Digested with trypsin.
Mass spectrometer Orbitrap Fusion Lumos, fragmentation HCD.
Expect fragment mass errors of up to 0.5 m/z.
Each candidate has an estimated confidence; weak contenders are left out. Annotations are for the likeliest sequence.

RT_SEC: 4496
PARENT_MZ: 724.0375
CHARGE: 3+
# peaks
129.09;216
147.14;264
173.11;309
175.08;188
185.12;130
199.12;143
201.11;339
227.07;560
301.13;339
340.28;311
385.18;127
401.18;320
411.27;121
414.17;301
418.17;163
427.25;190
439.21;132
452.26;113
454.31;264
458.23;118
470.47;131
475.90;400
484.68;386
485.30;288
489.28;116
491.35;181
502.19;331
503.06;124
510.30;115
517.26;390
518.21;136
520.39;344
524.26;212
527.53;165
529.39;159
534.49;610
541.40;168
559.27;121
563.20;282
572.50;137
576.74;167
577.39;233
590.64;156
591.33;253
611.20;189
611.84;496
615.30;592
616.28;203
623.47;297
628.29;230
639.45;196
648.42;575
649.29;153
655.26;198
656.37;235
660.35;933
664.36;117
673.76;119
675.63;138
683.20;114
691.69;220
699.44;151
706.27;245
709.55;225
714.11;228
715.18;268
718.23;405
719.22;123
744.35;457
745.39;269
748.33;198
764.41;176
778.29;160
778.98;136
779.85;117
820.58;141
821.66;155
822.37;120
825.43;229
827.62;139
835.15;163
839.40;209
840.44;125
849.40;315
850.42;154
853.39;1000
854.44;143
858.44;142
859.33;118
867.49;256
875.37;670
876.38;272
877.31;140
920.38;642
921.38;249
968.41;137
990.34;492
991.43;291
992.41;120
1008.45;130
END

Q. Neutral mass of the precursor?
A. Mass (neutral) 2169.091 Da, computed as (m/z − 1.00728) × 3.

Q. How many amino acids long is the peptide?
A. A total of 18 residues.

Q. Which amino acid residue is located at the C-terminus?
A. Arginine [R].

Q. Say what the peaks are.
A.
- y1 +R, 175.08
- y3 +PE, 401.18
- y4 +T, 502.19
- y5 +L, 615.30
- y6 +E, 744.35
- y7 +M, 875.37
- y8 +D, 990.34
- y14^2, 827.62
- b2 +VT, 201.11
- b4 +C[+57.0215]R, 517.26
- b7 +PPK, 839.40
- b8 +E, 968.41
- b8^2, 484.68
- b9^2 +V, 534.49
- b11^2 +ID, 648.42
- b12^2 +M, 714.11
- b14^2 +EL, 835.15
- b7-NH3, 822.37
- a2, 173.11
- parent-H2O^3, 718.23
- y4 M+1, 503.06
- b4 M+1, 518.21
- y5 M+1, 616.28
- y6 M+1, 745.39
- b7 M+1, 840.44
- y7 M+1, 876.38
- y8 M+1, 991.43

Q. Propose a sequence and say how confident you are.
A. VTC[+57.0215]RPPKEVIDMELTPER
Match confidence: 0.99

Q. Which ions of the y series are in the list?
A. y1, y3, y4, y5, y6, y7, y8 and y14.

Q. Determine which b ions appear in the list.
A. b2, b4, b7, b8, b9, b11, b12 and b14.